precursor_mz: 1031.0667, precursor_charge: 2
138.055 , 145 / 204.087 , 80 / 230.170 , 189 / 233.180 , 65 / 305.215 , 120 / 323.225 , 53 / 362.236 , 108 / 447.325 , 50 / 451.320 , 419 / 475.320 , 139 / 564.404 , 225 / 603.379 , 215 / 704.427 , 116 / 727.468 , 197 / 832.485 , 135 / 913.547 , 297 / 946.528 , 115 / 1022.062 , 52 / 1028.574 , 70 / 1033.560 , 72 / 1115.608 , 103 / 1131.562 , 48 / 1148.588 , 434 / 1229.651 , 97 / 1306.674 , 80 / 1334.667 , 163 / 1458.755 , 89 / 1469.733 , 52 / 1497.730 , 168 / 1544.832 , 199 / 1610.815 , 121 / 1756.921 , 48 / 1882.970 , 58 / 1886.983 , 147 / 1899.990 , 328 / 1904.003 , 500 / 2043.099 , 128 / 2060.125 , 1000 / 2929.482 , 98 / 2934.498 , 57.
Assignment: (+304.21)-GLQTQNSDWYLK(+304.21) (99%)
Modified residues: a TMTpro tag on the N-terminus and a TMTpro tag on K12
Protein match: IQ motif containing GTPase activating protein 1 (Iqgap1, A0A8I6AJK7)
Protein positions: 456-467
Species: Rattus norvegicus
Neutral mass: 2060.119 Da
Residues the ladder does not order: none
Peak assignments: 1148.588 (b8); 451.320 (y1); 913.547 (y4); 564.404 (y2); 603.379 (b3); 727.468 (y3); 1497.730 (b10); 1334.667 (b9); 475.320 (b2); 832.485 (b5); 1610.815 (b11); 305.215 (intact tag); 704.427 (b4); 946.528 (b6); 362.236 (b1); 1115.608 (y6); 1229.651 (y7); 1458.755 (y9); 1306.674 (a9); 1033.560 (b7); 1028.574 (y5); 1022.062 (p-H2O++); 1469.733 (a10); 447.325 (a2); 1131.562 (b8-NH3)

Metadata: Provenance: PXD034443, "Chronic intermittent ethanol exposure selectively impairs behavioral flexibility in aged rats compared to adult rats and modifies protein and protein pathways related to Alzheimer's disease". The sample was taken from Rattus norvegicus. Hippocampus homogenized in 8 M urea/HEPES by sonication, reduced with TCEP, alkylated with iodoacetamide, trypsin digested; TMTpro labelled, fractionated, phosphopeptides enriched for phospho runs; analysed on Q Exactive HF. Conditions of this sample: material: hippocampus; time: young adult (8 weeks old at start); tmt mix: ethanol gavage and water gavage rats; fraction: 7. Digested with trypsin. Mass spectrometer used: Q Exactive HF.